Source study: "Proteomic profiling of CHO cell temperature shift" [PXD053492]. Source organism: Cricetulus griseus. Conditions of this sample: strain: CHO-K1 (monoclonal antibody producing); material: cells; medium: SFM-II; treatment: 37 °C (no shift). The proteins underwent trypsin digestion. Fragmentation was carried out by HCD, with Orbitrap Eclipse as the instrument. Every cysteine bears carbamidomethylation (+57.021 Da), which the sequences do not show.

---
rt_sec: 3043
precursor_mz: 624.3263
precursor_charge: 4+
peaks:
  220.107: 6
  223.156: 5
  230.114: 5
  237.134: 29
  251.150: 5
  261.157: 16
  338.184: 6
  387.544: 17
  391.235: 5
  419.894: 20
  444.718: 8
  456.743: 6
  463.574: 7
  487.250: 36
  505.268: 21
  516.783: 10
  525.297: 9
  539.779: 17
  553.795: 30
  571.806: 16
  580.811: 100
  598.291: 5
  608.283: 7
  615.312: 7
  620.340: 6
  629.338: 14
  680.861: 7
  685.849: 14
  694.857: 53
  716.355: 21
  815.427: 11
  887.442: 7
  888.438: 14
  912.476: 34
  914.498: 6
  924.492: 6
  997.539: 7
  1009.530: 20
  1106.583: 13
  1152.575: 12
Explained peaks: [(261.157, "y2 +NK"), (487.250, "y4 +PE"), (615.312, "y5 +Q"), (716.355, "y6 +T"), (815.427, "y7 +V"), (912.476, "y8 +P"), (456.743, "y8^2"), (1009.530, "y9 +P"), (505.268, "y9^2"), (1106.583, "y10 +P"), (553.795, "y10^2"), (237.134, "b2 +VH"), (338.184, "b3 +T"), (516.783, "b9^2"), (580.811, "b10^2 +Q"), (387.544, "b10^3"), (629.338, "b11^2 +P"), (419.894, "b11^3"), (694.857, "b12^2 +M"), (463.574, "b12^3"), (571.806, "b10-18^2"), (685.849, "b12-18^2"), (230.114, "internal-TQ"), (391.235, "internal-PPPV"), (620.340, "internal-PPPVTQ")]
Proposed peptides: {"VHTVVDRPQQPMPPPVTQPENK": 0.99}
Modifications: none
Formula: C109H176N32O33S
Precursor mass error: -1.5 ppm
Share of listed intensity explained: 81%
Bond coverage: 13 of 21
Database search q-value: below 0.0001
Measured neutral mass: 2493.276 Da
Residues the ladder does not order: V1-H2, V4-Q9, P19-E20, N21-K22